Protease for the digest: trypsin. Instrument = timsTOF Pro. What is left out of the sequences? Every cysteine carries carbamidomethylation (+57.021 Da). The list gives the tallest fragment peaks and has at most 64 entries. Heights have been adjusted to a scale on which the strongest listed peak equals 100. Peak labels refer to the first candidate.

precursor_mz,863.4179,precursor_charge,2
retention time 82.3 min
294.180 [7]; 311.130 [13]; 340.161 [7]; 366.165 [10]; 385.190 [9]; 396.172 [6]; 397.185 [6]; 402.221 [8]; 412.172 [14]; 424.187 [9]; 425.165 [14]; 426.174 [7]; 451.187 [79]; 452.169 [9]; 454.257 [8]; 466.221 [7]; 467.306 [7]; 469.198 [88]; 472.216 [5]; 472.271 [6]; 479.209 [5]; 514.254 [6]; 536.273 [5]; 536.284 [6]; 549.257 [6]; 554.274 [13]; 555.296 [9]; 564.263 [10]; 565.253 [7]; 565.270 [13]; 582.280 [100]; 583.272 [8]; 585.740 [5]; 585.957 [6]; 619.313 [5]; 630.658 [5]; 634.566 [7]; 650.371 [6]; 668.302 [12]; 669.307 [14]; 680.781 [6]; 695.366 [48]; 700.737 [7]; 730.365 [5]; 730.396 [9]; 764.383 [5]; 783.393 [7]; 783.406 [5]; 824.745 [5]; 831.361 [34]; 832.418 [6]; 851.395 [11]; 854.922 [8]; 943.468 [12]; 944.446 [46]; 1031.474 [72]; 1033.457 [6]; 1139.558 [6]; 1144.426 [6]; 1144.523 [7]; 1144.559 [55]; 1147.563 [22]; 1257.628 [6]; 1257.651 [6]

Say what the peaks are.
294.180	y2+
311.130	b3+
412.172	b4+
451.187	b5-H2O+
452.169	b5-NH3+
469.198	b5+
479.209	SLYD internal
564.263	b6-H2O+
565.253	b6-NH3+
582.280	b6+
668.302	y5+
695.366	b7+
764.383	b8-H2O+
831.361	y6+
944.446	y7+
1031.474	y8+
1144.559	y9+
1257.651	y10+

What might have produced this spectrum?
[Gln->pyro-Glu]-QAQTGIISLYDCVFK 99%

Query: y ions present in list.
y2, y5, y6, y7, y8, y9 and y10.